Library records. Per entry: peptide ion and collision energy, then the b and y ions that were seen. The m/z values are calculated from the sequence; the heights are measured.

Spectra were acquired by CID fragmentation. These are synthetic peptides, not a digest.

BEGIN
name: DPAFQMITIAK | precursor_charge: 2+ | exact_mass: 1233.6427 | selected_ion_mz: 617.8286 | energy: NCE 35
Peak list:
• 1088.544 — 6 = b10
• 1022.570 — 15 = y9
• 1017.507 — 6 = b9
• 951.533 — 49 = y8
• 904.423 — 12 = b8
• 804.465 — 100 = y7
• 803.376 — 27 = b7
• 690.292 — 13 = b6
• 676.406 — 37 = y6
• 560.315 — 36 = y10(2+)
• 559.251 — 21 = b5
• 545.366 — 17 = y5
• 511.789 — 7 = y9(2+)
• 476.270 — 1 = y8(2+)
• 432.282 — 49 = y4
• 431.193 — 37 = b4
• 402.736 — 17 = y7(2+)
• 331.234 — 9 = y3
• 284.124 — 38 = b3
• 218.150 — 9 = y2
• 213.087 — 10 = b2
END

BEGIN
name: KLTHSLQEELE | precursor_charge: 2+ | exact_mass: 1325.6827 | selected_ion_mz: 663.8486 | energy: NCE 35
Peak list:
• 1198.595 — 3 = y10
• 1179.637 — 4 = b10
• 1085.511 — 3 = y9
• 1066.553 — 20 = b9
• 984.463 — 4 = y8
• 937.510 — 9 = b8
• 847.404 — 2 = y7
• 808.468 — 11 = b7
• 760.372 — 2 = y6
• 680.409 — 6 = b6
• 647.288 — 4 = y5
• 599.801 — 6 = y10(2+)
• 590.322 — 100 = b10(2+)
• 567.325 — 5 = b5
• 533.780 — 44 = b9(2+)
• 519.230 — 2 = y4
• 480.293 — 8 = b4
• 469.259 — 4 = b8(2+)
• 404.737 — 1 = b7(2+)
• 343.234 — 2 = b3
• 261.145 — 7 = y2
END

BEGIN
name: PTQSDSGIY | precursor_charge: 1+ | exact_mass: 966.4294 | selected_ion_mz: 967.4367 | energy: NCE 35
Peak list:
• 870.384 — 2 = y8
• 786.363 — 100 = b8
• 769.336 — 23 = y7
• 673.279 — 21 = b7
• 641.278 — 2 = y6
• 616.257 — 10 = b6
• 554.246 — 2 = y5
• 529.225 — 55 = b5
• 414.198 — 11 = b4
• 327.166 — 11 = b3
END

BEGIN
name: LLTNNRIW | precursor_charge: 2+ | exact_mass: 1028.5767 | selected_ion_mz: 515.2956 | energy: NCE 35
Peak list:
• 825.494 — 14 = b7
• 712.410 — 11 = b6
• 442.266 — 11 = b4
• 413.251 — 89 = b7(2+)
• 356.709 — 18 = b6(2+)
• 318.181 — 100 = y2
• 205.097 — 61 = y1
END

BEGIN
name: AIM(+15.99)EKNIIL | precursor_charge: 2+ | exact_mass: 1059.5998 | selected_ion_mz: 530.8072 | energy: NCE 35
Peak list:
• 929.512 — 17 = b8
• 876.486 — 6 = y7
• 816.428 — 58 = b7
• 729.451 — 5 = y6
• 703.344 — 3 = b6
• 600.408 — 1 = y5
• 589.301 — 2 = b5
• 465.260 — 100 = b8(2+)
• 461.206 — 2 = b4
• 438.747 — 9 = y7(2+)
• 408.718 — 30 = b7(2+)
• 332.164 — 3 = b3
• 245.186 — 9 = y2
• 185.128 — 1 = b2
END

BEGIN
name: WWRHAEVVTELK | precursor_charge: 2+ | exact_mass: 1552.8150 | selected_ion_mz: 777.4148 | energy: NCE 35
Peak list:
• 1407.717 — 22 = b11
• 1294.633 — 64 = b10
• 1181.664 — 5 = y10
• 1165.590 — 11 = b9
• 1064.542 — 64 = b8
• 1025.563 — 22 = y9
• 965.474 — 32 = b7
• 888.504 — 6 = y8
• 866.406 — 32 = b6
• 817.467 — 5 = y7
• 737.363 — 13 = b5
• 704.362 — 62 = b11(2+)
• 688.424 — 18 = y6
• 684.375 — 5 = y11(2+)
• 666.326 — 6 = b4
• 647.820 — 100 = b10(2+)
• 591.336 — 5 = y10(2+)
• 589.356 — 27 = y5
• 583.299 — 24 = b9(2+)
• 532.775 — 25 = b8(2+)
• 529.267 — 13 = b3
• 513.285 — 1 = y9(2+)
• 490.287 — 24 = y4
• 483.241 — 25 = b7(2+)
• 433.706 — 8 = b6(2+)
• 389.239 — 5 = y3
• 373.166 — 3 = b2
• 260.197 — 15 = y2
END